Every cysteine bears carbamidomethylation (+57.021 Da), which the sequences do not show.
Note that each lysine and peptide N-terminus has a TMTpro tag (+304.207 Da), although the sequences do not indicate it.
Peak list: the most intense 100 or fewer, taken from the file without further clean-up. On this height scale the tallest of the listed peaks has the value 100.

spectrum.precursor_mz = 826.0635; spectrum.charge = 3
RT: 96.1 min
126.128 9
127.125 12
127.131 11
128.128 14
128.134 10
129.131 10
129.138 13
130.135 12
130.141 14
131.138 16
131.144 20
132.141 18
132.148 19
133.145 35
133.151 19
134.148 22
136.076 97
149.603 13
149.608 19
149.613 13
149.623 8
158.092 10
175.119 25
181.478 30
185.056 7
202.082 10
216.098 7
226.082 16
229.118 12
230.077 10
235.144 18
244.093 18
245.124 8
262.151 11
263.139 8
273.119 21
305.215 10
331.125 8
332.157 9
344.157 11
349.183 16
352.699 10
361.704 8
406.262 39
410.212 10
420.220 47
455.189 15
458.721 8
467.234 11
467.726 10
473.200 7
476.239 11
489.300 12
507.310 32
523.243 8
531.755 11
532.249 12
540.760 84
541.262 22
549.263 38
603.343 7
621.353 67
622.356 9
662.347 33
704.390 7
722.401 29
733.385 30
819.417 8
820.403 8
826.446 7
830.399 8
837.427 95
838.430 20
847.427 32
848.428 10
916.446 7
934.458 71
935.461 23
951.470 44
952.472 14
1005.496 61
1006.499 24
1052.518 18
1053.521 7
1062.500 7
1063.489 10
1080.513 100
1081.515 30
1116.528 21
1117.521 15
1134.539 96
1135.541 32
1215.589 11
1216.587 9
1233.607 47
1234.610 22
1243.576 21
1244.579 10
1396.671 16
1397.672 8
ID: TTNTDNEYVEASNAIEASSR
Reliability: 99%
Mods: only the fixed ones
Elemental formula: C95[13C]7H163N27[15N]2O42
Theoretical neutral mass: 2475.1686 Da
Bonds covered: 19 of 19
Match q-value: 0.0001
Observed mass: 2475.169 Da
Fragment ions: 175.12 y1, 262.15 y2, 349.18 y3, 420.22 y4, 549.26 y5, 662.35 y6, 733.39 y7, 847.43 y8, 934.46 y9, 1005.50 y10, 1134.54 y11, 1233.61 y12, 1396.67 y13, 406.26 b1, 507.31 b2, 621.35 b3, 722.40 b4, 837.43 b5, 951.47 b6, 1080.51 b7, 1243.58 b8, 158.09 y1-NH3, 245.12 y2-NH3, 332.16 y3-NH3, 830.40 y8-NH3, 916.45 y9-H2O, 1116.53 y11-H2O, 1215.59 y12-H2O, 489.30 b2-H2O, 603.34 b3-H2O, 704.39 b4-H2O, 819.42 b5-H2O, 1062.50 b7-H2O, 1063.49 b7-NH3, 1052.52 a7, 202.08 int. SN, 216.10 int. TN, 226.08 int. NE-H2O, 229.12 int. VE, 230.08 int. DN, 235.14 int. YV-CO, 244.09 int. NE, 263.14 int. YV, 273.12 int. ASN, 331.13 int. NTD, 344.16 int. ASNA, 136.08 imm(Y), 305.22 intact tag, 126.13 reporter ion, 127.13 reporter ion, 127.13 reporter ion, 128.13 reporter ion, 128.13 reporter ion, 129.13 reporter ion, 129.14 reporter ion, 130.14 reporter ion, 130.14 reporter ion, 131.14 reporter ion, 131.14 reporter ion, 132.14 reporter ion, 132.15 reporter ion, 133.15 reporter ion, 133.15 reporter ion, 134.15 reporter ion, 622.36 b3+i, 838.43 b5+i, 848.43 y8+i, 935.46 y9+i, 952.47 b6+i, 1006.50 y10+i, 1053.52 a7+i, 1081.52 b7+i, 1135.54 y11+i, 1216.59 y12-H2O+i, 1234.61 y12+i, 1244.58 b8+i, 1397.67 y13+i

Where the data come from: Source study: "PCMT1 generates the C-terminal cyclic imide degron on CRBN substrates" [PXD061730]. Organisms in this study: Homo sapiens and Mus musculus. Urea lysis, reduction and alkylation, methanol-chloroform precipitation, Lys-C/trypsin digestion, TMTpro 16-plex labelling, high-pH reverse-phase fractionation into 20 pooled fractions, LC-MS/MS on an Orbitrap Eclipse. Sample conditions: run type: fraction series; material: hippocampus; tmt channels: wild type and Crbn knockout mice (4 each); fraction: 7. Peptides were produced with trypsin as the protease. Fragmentation: HCD; instrument: Orbitrap Eclipse.